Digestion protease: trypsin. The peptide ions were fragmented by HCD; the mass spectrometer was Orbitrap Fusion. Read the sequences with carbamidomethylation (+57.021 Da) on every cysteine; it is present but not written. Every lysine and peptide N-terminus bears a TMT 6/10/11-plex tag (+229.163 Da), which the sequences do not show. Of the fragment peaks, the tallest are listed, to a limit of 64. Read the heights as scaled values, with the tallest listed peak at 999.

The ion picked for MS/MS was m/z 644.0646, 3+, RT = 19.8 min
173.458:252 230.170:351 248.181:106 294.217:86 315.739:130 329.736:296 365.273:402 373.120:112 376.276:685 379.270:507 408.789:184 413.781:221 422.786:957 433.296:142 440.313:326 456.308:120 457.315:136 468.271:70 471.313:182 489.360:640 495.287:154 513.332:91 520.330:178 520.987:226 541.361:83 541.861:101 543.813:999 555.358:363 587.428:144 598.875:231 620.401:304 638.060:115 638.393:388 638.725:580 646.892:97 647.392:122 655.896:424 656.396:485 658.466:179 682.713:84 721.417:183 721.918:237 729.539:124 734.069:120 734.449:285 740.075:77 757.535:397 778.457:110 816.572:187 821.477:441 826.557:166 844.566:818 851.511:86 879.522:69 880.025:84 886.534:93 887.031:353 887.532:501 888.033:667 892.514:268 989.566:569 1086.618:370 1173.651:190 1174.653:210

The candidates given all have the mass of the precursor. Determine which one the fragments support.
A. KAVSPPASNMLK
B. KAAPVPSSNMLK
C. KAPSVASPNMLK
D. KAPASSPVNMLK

A: KAVSPPASNMLK.

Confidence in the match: almost certain, 99%
Peak labels: 230.170 tag ion, 294.217 b1^2+, 329.736 b2^2+, 376.276 y1, 379.270 b3^2+, 413.781 b4-H2O^2+, 422.786 b4^2+, 471.313 b5^2+, 489.360 y2, 495.287 y7^2+, 543.813 y8^2+, 555.358 b7^2+, 587.428 b1, 598.875 b8^2+, 620.401 y3, 638.060 precursor-H2O^3+, 638.393 precursor-NH3^3+, 638.725 precursor-NH3^3+ 13C, 646.892 b9-H2O^2+, 647.392 b9-H2O^2+ 13C, 655.896 b9^2+, 656.396 b9^2+ 13C, 658.466 b2, 721.417 b10^2+, 721.918 b10^2+ 13C, 729.539 a3, 734.449 y4, 757.535 b3, 816.572 a4, 821.477 y5, 826.557 b4-H2O, 844.566 b4, 892.514 y6, 989.566 y7, 1086.618 y8, 1173.651 y9, 1174.653 y9 13C